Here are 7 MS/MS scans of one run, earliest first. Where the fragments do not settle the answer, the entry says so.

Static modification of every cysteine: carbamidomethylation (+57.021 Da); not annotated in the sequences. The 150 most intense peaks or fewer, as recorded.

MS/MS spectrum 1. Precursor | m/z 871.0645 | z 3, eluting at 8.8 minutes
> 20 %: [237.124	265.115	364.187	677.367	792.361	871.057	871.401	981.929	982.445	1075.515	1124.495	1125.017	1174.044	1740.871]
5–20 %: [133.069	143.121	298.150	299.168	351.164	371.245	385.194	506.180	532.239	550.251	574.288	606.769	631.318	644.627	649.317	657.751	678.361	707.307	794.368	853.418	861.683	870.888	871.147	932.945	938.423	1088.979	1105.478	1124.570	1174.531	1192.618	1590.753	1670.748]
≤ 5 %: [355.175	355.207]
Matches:
* TYVADVSEYLGSNS[+79.9663]PRDPYLER 80%
* TYVADVSEYLGS[+79.9663]NSPRDPYLER 5%
The fragments leave the site open.
Ions assigned under the best match:
- 237.124: a2
- 265.115: b2
- 364.187: b3
- 532.239: b5-H2O
- 550.251: b5
- 606.769: y9^2+
- 631.318: b6-H2O
- 649.317: b6
- 677.367: y5
- 707.307: y11^2+
- 792.361: y13^2+
- 871.057: precursor^3+
- 932.945: y16-H3PO4^2+
- 938.423: y15^2+
- 981.929: y16^2+
- 1075.515: y19-H3PO4^2+
- 1088.979: y18^2+
- 1124.495: y19^2+
- 1174.044: y20^2+

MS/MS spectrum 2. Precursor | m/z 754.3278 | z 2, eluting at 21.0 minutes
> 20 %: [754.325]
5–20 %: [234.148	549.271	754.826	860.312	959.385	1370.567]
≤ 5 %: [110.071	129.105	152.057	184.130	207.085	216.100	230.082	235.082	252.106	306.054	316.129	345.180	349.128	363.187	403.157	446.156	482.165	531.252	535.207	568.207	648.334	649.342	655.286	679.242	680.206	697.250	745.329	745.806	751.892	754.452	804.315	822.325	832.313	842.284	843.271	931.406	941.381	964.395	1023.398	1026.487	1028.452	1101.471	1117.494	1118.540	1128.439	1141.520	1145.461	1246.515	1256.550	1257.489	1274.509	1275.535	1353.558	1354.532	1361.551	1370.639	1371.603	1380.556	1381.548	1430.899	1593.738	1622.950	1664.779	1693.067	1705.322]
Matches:
* HNDDSQYVWESK 99%
Chemical formula: C65H90N18O24
Monoisotopic mass: 1506.6375 Da
Explained intensity: 85%
Ions assigned:
- 110.071: H immonium
- 234.148: y2
- 235.082: b2-NH3
- 252.106: b2
- 316.129: int(WE)
- 345.180: y3-H2O
- 349.128: b6^2+
- 363.187: y3
- 403.157: int(WES)
- 482.165: b4
- 531.252: y4-H2O
- 549.271: y4
- 648.334: y5
- 679.242: b6-H2O
- 697.250: b6
- 745.329: precursor-H2O^2+
- 745.806: precursor-NH3^2+
- 754.325: precursor^2+
- 754.826: precursor^2+ iso1
- 860.312: b7
- 941.381: b8-H2O
- 959.385: b8
- 1026.487: y8
- 1128.439: b9-NH3
- 1141.520: y9
- 1145.461: b9
- 1246.515: a10
- 1256.550: y10
- 1257.489: b10-NH3
- 1274.509: b10
- 1353.558: y11-NH3
- 1361.551: b11
- 1370.567: y11

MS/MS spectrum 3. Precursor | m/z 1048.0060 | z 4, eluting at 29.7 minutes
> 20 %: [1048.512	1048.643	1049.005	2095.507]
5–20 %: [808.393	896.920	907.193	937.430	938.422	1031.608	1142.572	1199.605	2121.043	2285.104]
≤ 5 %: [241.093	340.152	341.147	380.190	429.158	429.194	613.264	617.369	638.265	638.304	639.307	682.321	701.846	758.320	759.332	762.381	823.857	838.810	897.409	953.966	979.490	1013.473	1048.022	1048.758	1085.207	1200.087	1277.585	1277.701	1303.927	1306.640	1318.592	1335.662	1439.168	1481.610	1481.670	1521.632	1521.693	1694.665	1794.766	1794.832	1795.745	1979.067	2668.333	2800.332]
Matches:
* IHEEEGIEPDQLMGDVLYYGDNHSAVVQLHGRPDVEK 90%
Chemical formula: C182H278N50O62S
Monoisotopic mass: 4187.9858 Da
Explained intensity: 17%
Ions assigned:
- 341.147: int(PDQ)
- 380.190: b3
- 808.393: b7
- 896.920: b16^2+
- 937.430: b8
- 938.422: b25^3+
- 979.490: y18^2+
- 1142.572: y20^2+
- 1277.585: b11
- 1277.701: y11
- 1521.693: b13
- 2121.043: y19
- 2668.333: y24

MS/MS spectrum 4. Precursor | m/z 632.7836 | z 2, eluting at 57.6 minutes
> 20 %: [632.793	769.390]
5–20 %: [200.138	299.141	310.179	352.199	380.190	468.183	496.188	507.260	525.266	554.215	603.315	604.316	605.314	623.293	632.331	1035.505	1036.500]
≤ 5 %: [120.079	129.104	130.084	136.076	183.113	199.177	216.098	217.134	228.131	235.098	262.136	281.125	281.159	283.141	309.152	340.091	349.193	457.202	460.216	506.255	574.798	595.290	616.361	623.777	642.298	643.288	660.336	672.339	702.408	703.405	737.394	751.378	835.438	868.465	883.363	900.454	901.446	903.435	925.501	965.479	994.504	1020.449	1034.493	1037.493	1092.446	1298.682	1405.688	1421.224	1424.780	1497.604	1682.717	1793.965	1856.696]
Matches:
* ATS[+79.9663]GVPFSQYK 60%
* AT[+79.9663]SGVPFSQYK 40%
The fragments leave the site open.
Ions assigned under the best match:
- 120.079: F immonium
- 129.104: y1-H2O
- 130.084: y1-NH3
- 136.076: Y immonium
- 216.098: int(SQ)
- 299.141: b4-H3PO4
- 310.179: y2
- 340.091: b3
- 496.188: b5
- 507.260: y4-H2O
- 525.266: y4
- 623.777: precursor-H2O^2+
- 672.339: y5
- 751.378: y6-H2O
- 769.390: y6
- 868.465: y7
- 925.501: y8
- 994.504: y9-H3PO4

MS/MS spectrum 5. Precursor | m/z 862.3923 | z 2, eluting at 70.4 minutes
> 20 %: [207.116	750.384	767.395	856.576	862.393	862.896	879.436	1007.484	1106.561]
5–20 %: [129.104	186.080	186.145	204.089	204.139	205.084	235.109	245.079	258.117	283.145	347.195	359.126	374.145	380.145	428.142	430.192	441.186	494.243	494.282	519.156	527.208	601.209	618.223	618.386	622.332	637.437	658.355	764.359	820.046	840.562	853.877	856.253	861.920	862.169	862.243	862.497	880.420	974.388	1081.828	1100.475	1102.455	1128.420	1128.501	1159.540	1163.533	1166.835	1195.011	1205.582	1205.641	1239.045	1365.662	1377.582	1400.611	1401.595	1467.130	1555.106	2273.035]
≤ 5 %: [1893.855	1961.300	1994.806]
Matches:
* DENCVVQEGAQFATR 99%
Chemical formula: C70H110N22O27S
Monoisotopic mass: 1722.7631 Da
Explained intensity: 50%
Ions assigned:
- 245.079: b2
- 359.126: b3
- 494.282: y4
- 519.156: b4
- 618.223: b5
- 622.332: y5
- 750.384: y7
- 853.877: precursor-NH3^2+
- 862.393: precursor^2+
- 862.896: precursor^2+ iso1
- 879.436: y8
- 974.388: b8
- 1007.484: y9
- 1102.455: b10
- 1106.561: y10
- 1205.641: y11
- 1365.662: y12
- 1377.582: b12

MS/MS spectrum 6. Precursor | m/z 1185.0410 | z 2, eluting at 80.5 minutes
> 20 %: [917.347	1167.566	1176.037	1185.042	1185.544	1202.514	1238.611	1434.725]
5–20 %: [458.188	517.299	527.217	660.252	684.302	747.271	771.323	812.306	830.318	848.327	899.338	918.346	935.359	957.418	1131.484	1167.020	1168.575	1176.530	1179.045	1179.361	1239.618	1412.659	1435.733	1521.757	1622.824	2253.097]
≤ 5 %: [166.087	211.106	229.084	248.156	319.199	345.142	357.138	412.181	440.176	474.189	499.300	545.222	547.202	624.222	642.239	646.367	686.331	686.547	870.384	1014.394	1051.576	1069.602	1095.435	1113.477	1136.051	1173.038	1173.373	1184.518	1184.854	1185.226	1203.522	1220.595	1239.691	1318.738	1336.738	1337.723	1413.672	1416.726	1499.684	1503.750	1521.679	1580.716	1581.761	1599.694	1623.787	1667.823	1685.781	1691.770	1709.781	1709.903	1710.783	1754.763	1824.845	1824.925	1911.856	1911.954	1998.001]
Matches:
* [+42.0106]-ADQTSDSTSPVAPLSVSS[+79.9663]PTATK 98%
Chemical formula: C95H158N25O43P
Monoisotopic mass: 2368.0683 Da
Explained intensity: 86%
Ions assigned:
- 229.084: b2
- 248.156: y2
- 319.199: y3
- 345.142: int(DQT)
- 357.138: b3
- 440.176: b4-H2O
- 458.188: b4
- 517.299: y5
- 527.217: b5-H2O
- 545.222: b5
- 642.239: b6-H2O
- 660.252: b6
- 684.302: y6
- 747.271: b7
- 771.323: y7
- 830.318: b8-H2O
- 848.327: b8
- 870.384: y8
- 917.347: b9-H2O
- 918.346: b9-H2O iso1
- 935.359: b9
- 957.418: y9
- 1014.394: b10-H2O
- 1069.602: y11-H3PO4
- 1113.477: b11-H2O
- 1131.484: b11
- 1136.051: precursor-H3PO4^2+
- 1167.566: y11
- 1168.575: y11 iso1
- 1176.037: precursor-H2O^2+
- 1176.530: precursor-H2O^2+ iso1
- 1185.042: precursor^2+
- 1185.544: precursor^2+ iso1
- 1202.514: b12
- 1203.522: b12 iso1
- 1220.595: y12-H2O
- 1238.611: y12
- 1239.618: y12 iso1
- 1239.691: y13-H3PO4
- 1336.738: y14-H3PO4
- 1412.659: b14
- 1413.672: b14 iso1
- 1416.726: y14-H2O
- 1434.725: y14
- 1435.733: y14 iso1
- 1499.684: b15
- 1503.750: y15-H2O
- 1521.757: y15
- 1580.716: b16-H2O
- 1622.824: y16
- 1685.781: b17
- 1824.845: y18

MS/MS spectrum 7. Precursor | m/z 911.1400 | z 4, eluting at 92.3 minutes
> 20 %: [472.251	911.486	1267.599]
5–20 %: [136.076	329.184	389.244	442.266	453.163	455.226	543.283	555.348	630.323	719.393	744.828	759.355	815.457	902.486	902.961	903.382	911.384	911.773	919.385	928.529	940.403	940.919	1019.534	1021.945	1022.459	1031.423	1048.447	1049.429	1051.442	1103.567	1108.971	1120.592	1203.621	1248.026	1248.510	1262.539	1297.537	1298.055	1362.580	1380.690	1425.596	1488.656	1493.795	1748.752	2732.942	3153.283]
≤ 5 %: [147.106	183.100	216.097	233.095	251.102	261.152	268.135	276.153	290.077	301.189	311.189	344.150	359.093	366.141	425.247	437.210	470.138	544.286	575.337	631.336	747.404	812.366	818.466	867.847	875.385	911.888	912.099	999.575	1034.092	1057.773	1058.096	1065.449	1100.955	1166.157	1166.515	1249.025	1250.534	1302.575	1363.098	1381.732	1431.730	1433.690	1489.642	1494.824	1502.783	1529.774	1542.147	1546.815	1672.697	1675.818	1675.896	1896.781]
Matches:
* RVDTCAAEFEAHTPYMYSSYDVECESAPNNK 99%
Chemical formula: C154H225N41O56S3
Monoisotopic mass: 3640.5181 Da
Explained intensity: 31%
Ions assigned:
- 136.076: Y immonium
- 261.152: y2
- 453.163: int(SSYD)
- 455.226: b4-NH3
- 472.251: b4
- 543.283: y5
- 544.286: y5 iso1
- 630.323: y6
- 744.828: b13^2+
- 759.355: y7
- 903.382: b8
- 919.385: y8
- 940.403: b16^2+
- 1021.945: b17^2+
- 1031.423: y9-NH3
- 1048.447: y9
- 1065.449: b18^2+
- 1108.971: b19^2+
- 1248.026: b21^2+
- 1250.534: b11
- 1262.539: y11
- 1297.537: b22^2+
- 1425.596: y12
- 1488.656: b13
- 1748.752: b15
- 3153.283: b27-NH3

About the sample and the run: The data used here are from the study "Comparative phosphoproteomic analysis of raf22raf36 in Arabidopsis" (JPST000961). Sample: Arabidopsis thaliana. Phosphopeptide-enriched protein digests from Arabidopsis plants analysed by LC-MS/MS on a TripleTOF 5600. The proteins underwent trypsin digestion. Mass spectrometer: TripleTOF 5600.